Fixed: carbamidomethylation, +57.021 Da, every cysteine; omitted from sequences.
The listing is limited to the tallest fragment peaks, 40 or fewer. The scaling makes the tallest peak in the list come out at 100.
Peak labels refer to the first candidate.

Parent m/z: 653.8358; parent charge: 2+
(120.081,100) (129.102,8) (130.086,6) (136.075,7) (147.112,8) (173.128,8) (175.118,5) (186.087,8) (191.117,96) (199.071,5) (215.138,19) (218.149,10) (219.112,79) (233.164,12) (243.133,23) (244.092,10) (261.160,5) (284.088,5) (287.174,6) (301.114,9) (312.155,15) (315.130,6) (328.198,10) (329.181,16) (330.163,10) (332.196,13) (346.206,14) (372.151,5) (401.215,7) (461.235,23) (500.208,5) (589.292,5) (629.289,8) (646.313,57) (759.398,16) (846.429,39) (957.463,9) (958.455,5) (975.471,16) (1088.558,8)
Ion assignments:
* 147.11 = y1+ +K
* 218.15 = y2+ +A
* 346.21 = y3+ +Q
* 589.29 = y5+ +QD
* 646.31 = y6+ +G
* 759.40 = y7+ +I
* 975.47 = y9+ +ES
* 1088.56 = y10+ +L
* 219.11 = b2+ +AF
* 332.20 = b3+ +L
* 461.24 = b4+ +E
* 846.43 = b8+
* 129.10 = y1-H2O+
* 130.09 = y1-NH3+
* 328.20 = y3-H2O+
* 329.18 = y3-NH3+
* 629.29 = y6-NH3+
* 957.46 = y9-H2O+
* 191.12 = a2+
* 186.09 = internal GQ
* 215.14 = internal LE-CO
* 233.16 = internal FL-CO
* 243.13 = internal LE
* 244.09 = internal QD
* 261.16 = internal FL
* 301.11 = internal GQD
* 312.16 = internal LES-H2O
* 315.13 = internal DQA
* 330.16 = internal LES
* 372.15 = internal QDQ
* 120.08 = imm F
Top hit: AFLESIGQDQAK, probability 99%
Modified residues: none
Mass error: +0.4 ppm
Backbone bonds with an ion: 10 of 11
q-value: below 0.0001
From protein: Chaperone protein HtpG (htpG, B4F1Q3)
Residues: 106-117
Species: Proteus mirabilis

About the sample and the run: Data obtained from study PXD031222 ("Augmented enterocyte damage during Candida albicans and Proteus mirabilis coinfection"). The study's record names Candida albicans and Proteus mirabilis HI4320. The sample: strain: HI4320; medium: KBM cell culture medium; treatment: none (unconditioned medium); time: 5 h. The proteins underwent trypsin digestion. The instrument in this experiment was Q Exactive HF.